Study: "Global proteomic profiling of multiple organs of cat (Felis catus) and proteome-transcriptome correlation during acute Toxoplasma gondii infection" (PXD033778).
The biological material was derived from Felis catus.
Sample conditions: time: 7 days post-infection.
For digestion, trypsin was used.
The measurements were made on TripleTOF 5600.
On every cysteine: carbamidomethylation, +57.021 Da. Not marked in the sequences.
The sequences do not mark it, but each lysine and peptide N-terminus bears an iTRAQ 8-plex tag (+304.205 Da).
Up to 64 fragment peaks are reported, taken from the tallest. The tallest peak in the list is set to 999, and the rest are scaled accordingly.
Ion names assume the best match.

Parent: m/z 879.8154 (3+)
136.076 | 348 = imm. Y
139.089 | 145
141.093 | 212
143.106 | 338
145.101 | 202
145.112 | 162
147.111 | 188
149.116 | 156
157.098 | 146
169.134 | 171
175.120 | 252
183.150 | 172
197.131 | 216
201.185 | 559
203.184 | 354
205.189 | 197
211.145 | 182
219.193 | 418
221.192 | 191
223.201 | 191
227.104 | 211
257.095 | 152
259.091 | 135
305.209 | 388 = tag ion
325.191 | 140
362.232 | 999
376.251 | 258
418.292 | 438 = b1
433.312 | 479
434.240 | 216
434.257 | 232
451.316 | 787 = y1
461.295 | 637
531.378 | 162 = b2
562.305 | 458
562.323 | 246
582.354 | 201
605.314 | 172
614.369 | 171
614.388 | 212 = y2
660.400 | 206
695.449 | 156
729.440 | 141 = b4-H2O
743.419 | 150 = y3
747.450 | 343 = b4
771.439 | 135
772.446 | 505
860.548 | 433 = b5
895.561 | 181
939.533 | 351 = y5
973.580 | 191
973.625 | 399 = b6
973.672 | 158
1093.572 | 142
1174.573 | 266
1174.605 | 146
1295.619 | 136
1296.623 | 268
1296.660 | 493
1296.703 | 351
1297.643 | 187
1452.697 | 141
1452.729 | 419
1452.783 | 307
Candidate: LLESLLPSPEGEEPVEYK
Confidence: 99%
Chemical formula: C106[13C]14H193N25[15N]2O38 | Theoretical neutral mass: 2636.4410 Da | Bond coverage: 9 of 17 | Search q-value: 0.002 | Protein's organism: Felis catus | Observed mass: 2636.424 Da